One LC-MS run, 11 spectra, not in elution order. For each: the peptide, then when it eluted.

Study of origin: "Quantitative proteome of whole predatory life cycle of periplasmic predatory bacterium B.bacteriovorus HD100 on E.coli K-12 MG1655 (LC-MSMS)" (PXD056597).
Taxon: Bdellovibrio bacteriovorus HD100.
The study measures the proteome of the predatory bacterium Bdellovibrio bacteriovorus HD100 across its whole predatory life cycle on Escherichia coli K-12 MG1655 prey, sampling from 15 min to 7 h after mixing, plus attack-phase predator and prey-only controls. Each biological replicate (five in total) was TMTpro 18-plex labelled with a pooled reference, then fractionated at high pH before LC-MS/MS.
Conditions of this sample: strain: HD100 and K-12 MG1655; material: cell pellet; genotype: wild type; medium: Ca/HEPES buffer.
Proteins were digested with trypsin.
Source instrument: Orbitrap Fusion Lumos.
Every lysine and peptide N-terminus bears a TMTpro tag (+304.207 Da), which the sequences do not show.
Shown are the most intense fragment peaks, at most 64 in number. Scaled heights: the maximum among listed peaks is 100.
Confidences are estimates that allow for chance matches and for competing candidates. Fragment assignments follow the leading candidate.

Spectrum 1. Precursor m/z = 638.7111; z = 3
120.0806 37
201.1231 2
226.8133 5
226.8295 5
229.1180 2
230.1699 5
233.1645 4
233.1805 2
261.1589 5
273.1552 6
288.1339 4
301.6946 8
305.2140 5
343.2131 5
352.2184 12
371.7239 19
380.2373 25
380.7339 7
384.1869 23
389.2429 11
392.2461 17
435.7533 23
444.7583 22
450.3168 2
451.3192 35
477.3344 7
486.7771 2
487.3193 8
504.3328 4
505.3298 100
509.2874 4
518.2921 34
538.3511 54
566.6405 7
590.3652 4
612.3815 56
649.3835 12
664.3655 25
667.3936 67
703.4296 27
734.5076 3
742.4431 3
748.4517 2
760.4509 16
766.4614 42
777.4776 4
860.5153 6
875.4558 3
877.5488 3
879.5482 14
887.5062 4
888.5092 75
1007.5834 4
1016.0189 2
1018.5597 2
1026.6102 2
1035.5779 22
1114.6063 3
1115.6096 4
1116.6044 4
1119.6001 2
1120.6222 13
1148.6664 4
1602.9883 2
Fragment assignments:
451.3192 y1
538.3511 y2
667.3936 y3
766.4614 y4
879.5482 y5
1026.6102 y6
392.2461 b1
505.3298 b2
703.4296 b4
760.4509 b5
888.5092 b6
1035.5779 b7
1148.6664 b8
649.3835 y3-H2O
748.4517 y4-H2O
487.3193 b2-H2O
742.4431 b5-H2O
1018.5597 b7-NH3
477.3344 a2
860.5153 a6
1007.5834 a7
201.1231 int VE-CO
229.1180 int VE
233.1645 int FL-CO
261.1589 int FL
384.1869 int PTGQ
120.0806 immonium F
305.2140 cleaved tag
First choice: SIPTGQFLVESK [99%]
RT: 73.8 min

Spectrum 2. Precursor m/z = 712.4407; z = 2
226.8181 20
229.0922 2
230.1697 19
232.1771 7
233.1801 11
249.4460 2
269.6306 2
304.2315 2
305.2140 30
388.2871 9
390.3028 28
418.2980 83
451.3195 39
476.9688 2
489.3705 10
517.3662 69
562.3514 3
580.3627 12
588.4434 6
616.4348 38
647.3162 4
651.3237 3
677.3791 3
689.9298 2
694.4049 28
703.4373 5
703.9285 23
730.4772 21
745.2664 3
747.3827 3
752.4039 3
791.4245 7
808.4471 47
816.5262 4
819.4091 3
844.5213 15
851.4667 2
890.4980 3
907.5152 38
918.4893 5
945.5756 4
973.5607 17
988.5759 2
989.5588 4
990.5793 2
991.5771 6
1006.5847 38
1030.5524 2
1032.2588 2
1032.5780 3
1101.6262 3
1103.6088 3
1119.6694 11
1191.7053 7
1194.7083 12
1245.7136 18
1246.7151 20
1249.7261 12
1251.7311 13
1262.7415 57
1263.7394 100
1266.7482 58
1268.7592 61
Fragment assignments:
451.3195 y1
580.3627 y2
694.4049 y3
808.4471 y4
907.5152 y5
1006.5847 y6
418.2980 b1
517.3662 b2
616.4348 b3
730.4772 b4
844.5213 b5
973.5607 b6
562.3514 y2-H2O
677.3791 y3-NH3
791.4245 y4-NH3
988.5759 y6-H2O
989.5588 y6-NH3
390.3028 a1
489.3705 a2
588.4434 a3
816.5262 a5
703.4373 parent-H2O 2+
703.9285 parent-NH3 2+
229.0922 int NN
305.2140 cleaved tag
First choice: LVVNNEK [99%]
RT: 52.5 min

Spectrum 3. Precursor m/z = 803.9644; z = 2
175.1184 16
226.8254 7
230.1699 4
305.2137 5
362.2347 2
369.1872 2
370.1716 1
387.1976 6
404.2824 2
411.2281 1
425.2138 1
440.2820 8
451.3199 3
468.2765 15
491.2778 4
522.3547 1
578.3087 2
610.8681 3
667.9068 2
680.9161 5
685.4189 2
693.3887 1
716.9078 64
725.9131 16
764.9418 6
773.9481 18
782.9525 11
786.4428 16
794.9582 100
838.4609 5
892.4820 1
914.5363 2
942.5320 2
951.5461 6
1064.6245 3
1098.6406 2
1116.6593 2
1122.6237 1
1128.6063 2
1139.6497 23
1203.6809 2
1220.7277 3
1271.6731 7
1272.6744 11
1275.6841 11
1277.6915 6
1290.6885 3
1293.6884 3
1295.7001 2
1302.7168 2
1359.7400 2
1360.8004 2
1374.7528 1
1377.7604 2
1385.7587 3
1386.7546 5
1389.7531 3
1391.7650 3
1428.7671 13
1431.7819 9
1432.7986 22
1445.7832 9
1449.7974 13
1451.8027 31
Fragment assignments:
175.1184 y1
387.1976 y3
1116.6593 y9
362.2347 b1
491.2778 b2
578.3087 b3
838.4609 b5
951.5461 b6
1064.6245 b7
1220.7277 b8
610.8681 b8 2+
1432.7986 b10
716.9078 b10 2+
369.1872 y3-H2O
370.1716 y3-NH3
1098.6406 y9-H2O
794.9582 parent-H2O 2+
305.2137 cleaved tag
First choice: GESFLLLRPDR [99%]
RT: 69.0 min

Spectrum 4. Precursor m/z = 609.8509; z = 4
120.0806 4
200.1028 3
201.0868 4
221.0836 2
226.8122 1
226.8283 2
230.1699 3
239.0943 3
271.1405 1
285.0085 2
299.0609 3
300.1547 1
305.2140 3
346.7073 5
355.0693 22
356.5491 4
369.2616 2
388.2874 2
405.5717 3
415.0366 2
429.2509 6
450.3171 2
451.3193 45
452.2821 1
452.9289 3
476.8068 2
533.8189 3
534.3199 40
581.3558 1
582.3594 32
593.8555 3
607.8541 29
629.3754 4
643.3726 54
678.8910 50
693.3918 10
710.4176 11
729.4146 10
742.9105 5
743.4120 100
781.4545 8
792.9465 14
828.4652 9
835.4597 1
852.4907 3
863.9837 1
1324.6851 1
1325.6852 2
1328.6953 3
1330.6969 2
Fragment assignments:
451.3193 y1
582.3594 y2
710.4176 y3
781.4545 y4
852.4907 y5
369.2616 b1 2+
476.8068 b3 2+
534.3199 b4 2+
607.8541 b5 2+
643.3726 b6 2+
678.8910 b7 2+
743.4120 b8 2+
792.9465 b9 2+
828.4652 b10 2+
863.9837 b11 2+
693.3918 y3-NH3
835.4597 y5-NH3
200.1028 int AQ
201.0868 int AE
271.1405 int AAQ
300.1547 int AEV
120.0806 immonium F
305.2140 cleaved tag
First choice: KTNDFAAEVAAQMK [99%]
RT: 72.0 min

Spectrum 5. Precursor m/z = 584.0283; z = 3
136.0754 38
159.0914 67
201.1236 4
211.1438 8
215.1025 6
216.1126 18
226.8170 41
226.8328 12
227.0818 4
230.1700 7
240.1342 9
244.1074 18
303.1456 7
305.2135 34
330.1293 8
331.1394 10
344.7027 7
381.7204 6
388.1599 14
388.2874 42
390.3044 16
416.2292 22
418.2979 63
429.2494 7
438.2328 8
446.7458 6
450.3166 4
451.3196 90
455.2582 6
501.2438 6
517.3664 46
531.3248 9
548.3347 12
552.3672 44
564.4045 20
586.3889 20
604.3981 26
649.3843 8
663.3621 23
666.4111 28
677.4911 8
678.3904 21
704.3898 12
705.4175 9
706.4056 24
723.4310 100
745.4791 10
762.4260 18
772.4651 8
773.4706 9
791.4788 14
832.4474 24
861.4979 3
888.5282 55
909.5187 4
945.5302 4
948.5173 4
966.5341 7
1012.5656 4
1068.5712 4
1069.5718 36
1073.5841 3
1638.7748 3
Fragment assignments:
451.3196 y1
564.4045 y2
677.4911 y3
418.2979 b1
704.3898 b4
832.4474 b5
945.5302 b6
1073.5841 b7
390.3044 a1
305.2135 cleaved tag
First choice: LNGDQLQILK [99%]
RT: 75.3 min

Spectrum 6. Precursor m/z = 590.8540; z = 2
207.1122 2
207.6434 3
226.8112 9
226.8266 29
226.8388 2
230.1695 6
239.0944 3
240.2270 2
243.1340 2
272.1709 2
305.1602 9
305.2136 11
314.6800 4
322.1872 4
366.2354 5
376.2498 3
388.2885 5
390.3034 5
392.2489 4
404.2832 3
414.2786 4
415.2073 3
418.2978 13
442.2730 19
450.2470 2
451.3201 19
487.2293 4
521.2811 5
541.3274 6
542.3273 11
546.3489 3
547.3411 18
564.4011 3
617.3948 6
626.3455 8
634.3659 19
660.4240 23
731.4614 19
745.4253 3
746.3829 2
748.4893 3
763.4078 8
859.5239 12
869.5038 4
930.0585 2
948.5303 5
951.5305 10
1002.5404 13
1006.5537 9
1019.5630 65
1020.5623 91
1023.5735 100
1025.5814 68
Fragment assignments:
322.1872 y2
450.2470 y3
521.2811 y4
634.3659 y5
763.4078 y6
418.2978 b1
547.3411 b2
660.4240 b3
731.4614 b4
859.5239 b5
305.1602 y2-NH3
746.3829 y6-NH3
390.3034 a1
305.2136 cleaved tag
First choice: LELAQFR [99%]
RT: 70.0 min

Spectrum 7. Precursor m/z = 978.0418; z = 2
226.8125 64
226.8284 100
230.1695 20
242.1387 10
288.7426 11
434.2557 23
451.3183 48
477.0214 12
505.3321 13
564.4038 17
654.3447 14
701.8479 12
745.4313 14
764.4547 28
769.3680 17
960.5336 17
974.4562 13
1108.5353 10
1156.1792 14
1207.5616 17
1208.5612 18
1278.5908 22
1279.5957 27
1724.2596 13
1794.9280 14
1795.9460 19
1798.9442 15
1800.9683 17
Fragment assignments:
451.3183 y1
564.4038 y2
434.2557 b1
654.3447 b3
769.3680 b4
1207.5616 b8
1278.5908 b9
1208.5612 b8 M+1
1279.5957 b9 M+1
First choice: EGYDGFYAALLK [99%]
RT: 85.7 min

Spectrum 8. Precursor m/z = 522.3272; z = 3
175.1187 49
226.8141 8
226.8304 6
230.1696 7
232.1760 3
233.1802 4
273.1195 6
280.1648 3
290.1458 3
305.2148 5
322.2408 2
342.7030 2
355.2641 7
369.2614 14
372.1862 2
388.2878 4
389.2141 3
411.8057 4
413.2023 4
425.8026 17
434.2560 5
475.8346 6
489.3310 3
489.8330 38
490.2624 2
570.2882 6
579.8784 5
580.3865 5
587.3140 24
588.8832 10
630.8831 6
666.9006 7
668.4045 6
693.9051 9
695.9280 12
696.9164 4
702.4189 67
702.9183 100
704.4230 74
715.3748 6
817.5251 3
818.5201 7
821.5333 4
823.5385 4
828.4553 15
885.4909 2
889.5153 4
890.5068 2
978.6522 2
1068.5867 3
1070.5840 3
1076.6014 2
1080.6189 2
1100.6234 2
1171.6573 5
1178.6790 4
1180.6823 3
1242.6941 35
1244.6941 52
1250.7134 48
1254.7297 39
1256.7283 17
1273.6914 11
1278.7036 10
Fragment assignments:
175.1187 y1
290.1458 y2
389.2141 y3
490.2624 y4
587.3140 y5
715.3748 y6
828.4553 y7
369.2614 b1 2+
425.8026 b2 2+
978.6522 b3
489.8330 b3 2+
588.8832 b5 2+
695.9280 b7 2+
273.1195 y2-NH3
372.1862 y3-NH3
570.2882 y5-NH3
579.8784 b5-H2O 2+
413.2023 int PTVD
305.2148 cleaved tag
First choice: KIQPTVDR [99%]
RT: 41.2 min

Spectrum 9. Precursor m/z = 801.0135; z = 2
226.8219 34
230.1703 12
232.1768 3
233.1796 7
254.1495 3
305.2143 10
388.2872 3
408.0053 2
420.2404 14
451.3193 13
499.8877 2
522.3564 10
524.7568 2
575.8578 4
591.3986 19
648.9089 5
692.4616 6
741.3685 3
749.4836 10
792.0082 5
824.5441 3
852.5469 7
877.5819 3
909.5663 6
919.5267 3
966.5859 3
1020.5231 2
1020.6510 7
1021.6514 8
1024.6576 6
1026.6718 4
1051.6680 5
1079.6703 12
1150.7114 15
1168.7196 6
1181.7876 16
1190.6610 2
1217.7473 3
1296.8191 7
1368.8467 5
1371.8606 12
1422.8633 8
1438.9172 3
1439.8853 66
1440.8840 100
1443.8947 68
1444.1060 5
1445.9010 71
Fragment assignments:
451.3193 y1
522.3564 y2
692.4616 y4
749.4836 y5
1181.7876 y6
591.3986 y6 2+
420.2404 b1
852.5469 b2
909.5663 b3
966.5859 b4
1079.6703 b5
1150.7114 b6
575.8578 b6 2+
824.5441 a2
792.0082 parent-H2O 2+
305.2143 cleaved tag
First choice: DKGGIAK [99%]
RT: 43.0 min

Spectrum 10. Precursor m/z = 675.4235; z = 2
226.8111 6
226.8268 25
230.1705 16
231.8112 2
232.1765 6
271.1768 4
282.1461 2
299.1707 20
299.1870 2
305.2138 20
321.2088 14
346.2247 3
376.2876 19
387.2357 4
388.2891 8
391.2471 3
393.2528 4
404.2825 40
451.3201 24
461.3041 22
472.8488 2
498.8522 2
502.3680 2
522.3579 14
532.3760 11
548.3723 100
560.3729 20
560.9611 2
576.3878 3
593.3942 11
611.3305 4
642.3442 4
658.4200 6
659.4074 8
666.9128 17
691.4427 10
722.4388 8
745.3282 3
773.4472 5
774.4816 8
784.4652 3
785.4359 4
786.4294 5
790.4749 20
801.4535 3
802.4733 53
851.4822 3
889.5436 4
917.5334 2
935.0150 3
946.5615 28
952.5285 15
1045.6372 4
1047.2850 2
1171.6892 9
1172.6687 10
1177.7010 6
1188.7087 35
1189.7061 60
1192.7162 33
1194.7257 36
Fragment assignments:
451.3201 y1
548.3723 y2
790.4749 y4
889.5436 y5
946.5615 y6
404.2825 b1
461.3041 b2
560.3729 b3
802.4733 b5
658.4200 y3-H2O
659.4074 y3-NH3
773.4472 y4-NH3
784.4652 b5-H2O
376.2876 a1
532.3760 a3
774.4816 a5
666.9128 parent-NH3 2+
305.2138 cleaved tag
First choice: VGVNQPK [98%]
RT: 43.2 min

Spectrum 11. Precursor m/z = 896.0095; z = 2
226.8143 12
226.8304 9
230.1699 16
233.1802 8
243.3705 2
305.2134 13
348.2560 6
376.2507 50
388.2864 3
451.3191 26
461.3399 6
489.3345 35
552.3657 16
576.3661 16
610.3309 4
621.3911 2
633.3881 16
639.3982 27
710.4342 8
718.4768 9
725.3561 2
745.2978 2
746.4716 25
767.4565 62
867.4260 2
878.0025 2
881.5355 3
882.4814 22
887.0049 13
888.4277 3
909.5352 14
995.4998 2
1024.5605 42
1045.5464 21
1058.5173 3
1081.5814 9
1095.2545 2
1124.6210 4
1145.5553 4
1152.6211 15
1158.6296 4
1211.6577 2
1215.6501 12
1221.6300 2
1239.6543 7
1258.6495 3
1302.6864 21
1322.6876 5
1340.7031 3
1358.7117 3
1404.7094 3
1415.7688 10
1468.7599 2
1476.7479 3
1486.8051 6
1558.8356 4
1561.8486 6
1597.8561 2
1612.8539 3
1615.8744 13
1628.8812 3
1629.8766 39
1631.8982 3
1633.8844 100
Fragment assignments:
451.3191 y1
552.3657 y2
639.3982 y3
710.4342 y4
767.4565 y5
882.4814 y6
1045.5464 y7
1158.6296 y8
1215.6501 y9
1302.6864 y10
1415.7688 y11
376.2507 b1
489.3345 b2
576.3661 b3
633.3881 b4
746.4716 b5
909.5352 b6
1024.5605 b7
1081.5814 b8
1152.6211 b9
1239.6543 b10
1340.7031 b11
621.3911 y3-H2O
1221.6300 b10-H2O
1322.6876 b11-H2O
348.2560 a1
461.3399 a2
718.4768 a5
881.5355 a6
1124.6210 a9
1211.6577 a10
887.0049 parent-H2O 2+
305.2134 cleaved tag
First choice: AISGLYDGASTK [99%]
RT: 62.4 min